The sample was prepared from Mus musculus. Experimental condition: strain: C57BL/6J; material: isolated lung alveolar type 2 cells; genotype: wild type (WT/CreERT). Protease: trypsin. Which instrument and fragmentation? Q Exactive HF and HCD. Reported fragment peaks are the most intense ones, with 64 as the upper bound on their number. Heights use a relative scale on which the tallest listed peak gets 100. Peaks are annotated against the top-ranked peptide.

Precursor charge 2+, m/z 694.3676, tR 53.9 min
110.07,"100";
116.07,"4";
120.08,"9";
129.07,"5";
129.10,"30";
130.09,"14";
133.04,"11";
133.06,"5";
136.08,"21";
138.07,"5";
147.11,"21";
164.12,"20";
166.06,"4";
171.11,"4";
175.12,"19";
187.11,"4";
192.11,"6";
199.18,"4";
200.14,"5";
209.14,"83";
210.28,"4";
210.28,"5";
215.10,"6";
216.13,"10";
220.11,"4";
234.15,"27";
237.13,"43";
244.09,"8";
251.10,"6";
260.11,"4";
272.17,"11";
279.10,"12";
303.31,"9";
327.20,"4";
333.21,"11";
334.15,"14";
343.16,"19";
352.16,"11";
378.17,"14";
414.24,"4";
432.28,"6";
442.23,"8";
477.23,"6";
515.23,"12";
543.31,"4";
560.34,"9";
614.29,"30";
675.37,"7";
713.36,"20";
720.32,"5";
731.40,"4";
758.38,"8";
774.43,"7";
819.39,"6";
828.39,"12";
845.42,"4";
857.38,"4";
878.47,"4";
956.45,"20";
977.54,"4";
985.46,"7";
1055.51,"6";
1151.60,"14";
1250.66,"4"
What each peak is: y1 = 147.11, y2 = 234.15, y3 = 333.21, y4 = 432.28, y5 = 560.34, y6 = 675.37, y7 = 774.43, y10 = 1151.60, y11 = 1250.66, b2 = 237.13, b3 = 352.16, b4 = 515.23, b5 = 614.29, b6 = 713.36, b7 = 828.39, b8 = 956.45, b9 = 1055.51, y1-H2O = 129.10, y1-NH3 = 130.09, y2-H2O = 216.13, y5-NH3 = 543.31, b3-H2O = 334.15, a2 = 209.14, VS internal = 187.11, VD internal = 215.10, DQ internal = 244.09, DY-CO internal = 251.10, DY internal = 279.10, QVV internal = 327.20, VDQ internal = 343.16, VDY internal = 378.17, QVVS internal = 414.24, VVDQ internal = 442.23, VDYV internal = 477.23, Imm-H = 110.07, Imm-Y = 136.08
Candidate: HVDYVVDQVVSK
Certainty: 99%
PTMs: none
Chemical formula: C62H98N16O20
Mass error: +4.5 ppm
Matched intensity: 78%
Cleavages seen: 11 of 11
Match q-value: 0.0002
Protein: DNA topoisomerase 2-beta (Top2b, Q64511)